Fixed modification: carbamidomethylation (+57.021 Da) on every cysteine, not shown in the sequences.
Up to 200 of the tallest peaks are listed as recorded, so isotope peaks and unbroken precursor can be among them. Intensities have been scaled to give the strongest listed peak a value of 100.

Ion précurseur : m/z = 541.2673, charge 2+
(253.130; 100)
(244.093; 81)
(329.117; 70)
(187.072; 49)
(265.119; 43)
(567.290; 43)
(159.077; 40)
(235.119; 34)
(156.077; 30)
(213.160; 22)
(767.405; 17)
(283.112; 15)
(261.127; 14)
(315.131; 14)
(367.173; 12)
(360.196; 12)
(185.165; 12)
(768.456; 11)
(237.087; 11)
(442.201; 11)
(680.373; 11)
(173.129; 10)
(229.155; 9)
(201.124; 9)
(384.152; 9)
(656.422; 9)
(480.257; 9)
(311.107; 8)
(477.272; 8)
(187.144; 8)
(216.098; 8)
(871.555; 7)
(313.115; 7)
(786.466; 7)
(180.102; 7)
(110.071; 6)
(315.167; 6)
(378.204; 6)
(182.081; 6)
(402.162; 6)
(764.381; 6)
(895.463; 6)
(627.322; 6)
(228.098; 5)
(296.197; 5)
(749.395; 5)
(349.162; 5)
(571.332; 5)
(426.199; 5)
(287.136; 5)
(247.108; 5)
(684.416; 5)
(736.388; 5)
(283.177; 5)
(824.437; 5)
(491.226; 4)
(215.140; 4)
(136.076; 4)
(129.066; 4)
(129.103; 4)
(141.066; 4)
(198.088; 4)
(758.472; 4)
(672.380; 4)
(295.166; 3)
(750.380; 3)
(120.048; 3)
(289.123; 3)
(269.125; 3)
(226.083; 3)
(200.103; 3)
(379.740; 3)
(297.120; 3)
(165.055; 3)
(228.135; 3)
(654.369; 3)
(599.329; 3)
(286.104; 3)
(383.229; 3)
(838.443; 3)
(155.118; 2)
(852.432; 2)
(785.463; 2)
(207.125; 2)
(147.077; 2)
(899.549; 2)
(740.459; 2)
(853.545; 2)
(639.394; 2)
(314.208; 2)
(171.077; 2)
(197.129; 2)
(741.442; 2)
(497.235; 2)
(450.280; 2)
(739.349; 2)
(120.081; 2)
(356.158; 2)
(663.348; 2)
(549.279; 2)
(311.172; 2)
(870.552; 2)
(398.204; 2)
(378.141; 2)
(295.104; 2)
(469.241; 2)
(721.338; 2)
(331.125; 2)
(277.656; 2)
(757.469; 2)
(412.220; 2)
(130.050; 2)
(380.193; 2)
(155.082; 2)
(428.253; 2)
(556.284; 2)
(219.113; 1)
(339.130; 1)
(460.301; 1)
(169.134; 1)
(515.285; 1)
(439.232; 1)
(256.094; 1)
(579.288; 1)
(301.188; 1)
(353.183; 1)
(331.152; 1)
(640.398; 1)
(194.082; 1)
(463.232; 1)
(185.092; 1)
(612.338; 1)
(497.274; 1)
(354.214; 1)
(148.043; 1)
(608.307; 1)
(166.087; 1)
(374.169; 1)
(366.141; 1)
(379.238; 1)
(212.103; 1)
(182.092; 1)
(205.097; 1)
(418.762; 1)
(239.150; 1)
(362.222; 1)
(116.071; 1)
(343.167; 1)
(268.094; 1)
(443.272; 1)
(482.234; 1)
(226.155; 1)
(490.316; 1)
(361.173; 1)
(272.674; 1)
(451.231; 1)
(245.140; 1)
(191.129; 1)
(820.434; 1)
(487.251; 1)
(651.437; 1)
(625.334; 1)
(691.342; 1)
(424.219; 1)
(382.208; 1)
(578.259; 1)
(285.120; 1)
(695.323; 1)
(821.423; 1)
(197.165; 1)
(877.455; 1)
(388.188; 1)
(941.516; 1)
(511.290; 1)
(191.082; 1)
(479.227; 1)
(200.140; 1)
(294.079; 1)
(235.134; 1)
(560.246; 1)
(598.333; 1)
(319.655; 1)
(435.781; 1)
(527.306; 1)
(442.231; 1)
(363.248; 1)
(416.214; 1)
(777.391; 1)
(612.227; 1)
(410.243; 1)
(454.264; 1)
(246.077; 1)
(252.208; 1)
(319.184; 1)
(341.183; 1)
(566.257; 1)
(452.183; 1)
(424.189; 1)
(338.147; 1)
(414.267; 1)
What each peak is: 156.08 (y1 +H); 253.13 (y2 +P); 367.17 (y3 +N); 480.26 (y4 +L); 567.29 (y5 +S); 680.37 (y6 +I); 767.41 (y7 +S); 838.44 (y8 +A); 895.46 (y9 +G); 187.07 (b2 +DA); 244.09 (b3 +G); 315.13 (b4 +A); 402.16 (b5 +S); 235.12 (y2-H2O); 349.16 (y3-H2O); 463.23 (y4-NH3); 549.28 (y5-H2O); 663.35 (y6-NH3); 749.40 (y7-H2O); 750.38 (y7-NH3); 820.43 (y8-H2O); 821.42 (y8-NH3); 877.46 (y9-H2O); 439.23 (y9-H2O++); 226.08 (b3-H2O); 297.12 (b4-H2O); 384.15 (b5-H2O); 497.24 (b6-H2O); 159.08 (a2); 216.10 (a3); 287.14 (a4); 374.17 (a5); 129.07 (int. AG); 173.13 (int. SI-CO); 200.10 (int. AGA); 200.14 (int. LN-CO); 201.12 (int. SI); 212.10 (int. NP); 228.14 (int. LN); 296.20 (int. ISL-H2O); 314.21 (int. ISL); 315.17 (int. SLN); 412.22 (int. SLNP); 428.25 (int. ISLN); 110.07 (Imm-H)
Proposed peptides:
* DAGASISLNPH	0.99
Elemental formula: C45H72N14O17
Calculated mass: 1080.5200 Da
Precursor error: +0.1 ppm
Intensity explained: 51%
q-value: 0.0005
Precursor neutral mass: 1080.520 Da
Peptide ends: one end was not made by the enzyme

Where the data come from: In terms of species, the sample is from Caenorhabditis elegans. Recorded for this sample: strain: syp-4::ha(ie29); gfp::cosa-1(meIs8); genotype: HA-tagged SYP-4, GFP-tagged COSA-1; material: meiotic nuclei from germline; time: young adult (48 hours after L1); medium: peptone-enriched nematode growth medium with E. coli OP50; treatment: bait: anti-HA antibody (SYP-4::HA); extract: anti-HA immunoprecipitation, in-gel digestion. The protein sample was treated with chymotrypsin for digestion.